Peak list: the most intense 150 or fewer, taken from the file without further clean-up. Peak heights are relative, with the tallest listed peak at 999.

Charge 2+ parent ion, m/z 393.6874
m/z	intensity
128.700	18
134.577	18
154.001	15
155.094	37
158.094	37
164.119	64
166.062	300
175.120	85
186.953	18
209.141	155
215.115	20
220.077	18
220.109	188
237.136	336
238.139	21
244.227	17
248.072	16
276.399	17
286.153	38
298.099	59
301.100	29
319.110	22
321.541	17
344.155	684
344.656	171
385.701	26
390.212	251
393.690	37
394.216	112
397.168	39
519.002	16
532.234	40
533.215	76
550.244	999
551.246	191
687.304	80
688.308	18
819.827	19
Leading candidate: VHC[+57.0215]SAGR (99%)
Mods: carbamidomethylation on C3
Molecular formula: C30H51N13O10S
Calculated monoisotopic mass: 785.3603 Da
Precursor error: -0.0 ppm
Share of listed intensity explained: 79%
Bonds covered: 4 of 6
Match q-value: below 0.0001
From protein: SPARC (LOC113493345, A0A7E5VFQ8)
Residues: 102-108
Organism: Trichoplusia ni
Observed mass: 785.360 Da
Stretches of unproven order: S4-G6
Annotation:
y(1)-NH3 158.094
y(1) 175.120
a(2) 209.141
y(2)-NH3 215.115
internal C[+57.0215]S-CO 220.077
b(2) 237.136
b(2) M+1 238.139
internal C[+57.0215]S 248.072
y(3)-NH3 286.153
internal HC[+57.0215] 298.099
internal C[+57.0215]SA-H2O 301.100
internal C[+57.0215]SA 319.110
y(6)²⁺ 344.155
y(6)²⁺ M+1 344.656
y(4) 390.212
p²⁺ 393.690
b(3) 397.168
y(5)-H2O 532.234
y(5)-NH3 533.215
y(5) 550.244
y(5) M+1 551.246
y(6) 687.304
y(6) M+1 688.308

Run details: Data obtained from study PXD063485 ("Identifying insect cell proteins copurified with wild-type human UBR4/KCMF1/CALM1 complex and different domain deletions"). Taxonomy: Trichoplusia ni. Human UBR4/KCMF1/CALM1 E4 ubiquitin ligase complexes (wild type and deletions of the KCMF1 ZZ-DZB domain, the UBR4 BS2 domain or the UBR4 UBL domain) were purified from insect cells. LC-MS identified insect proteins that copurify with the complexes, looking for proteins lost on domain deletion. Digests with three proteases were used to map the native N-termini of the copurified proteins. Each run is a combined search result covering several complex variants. Cleaved with trypsin. The instrument in this experiment was Orbitrap Exploris 480; ions were fragmented by HCD.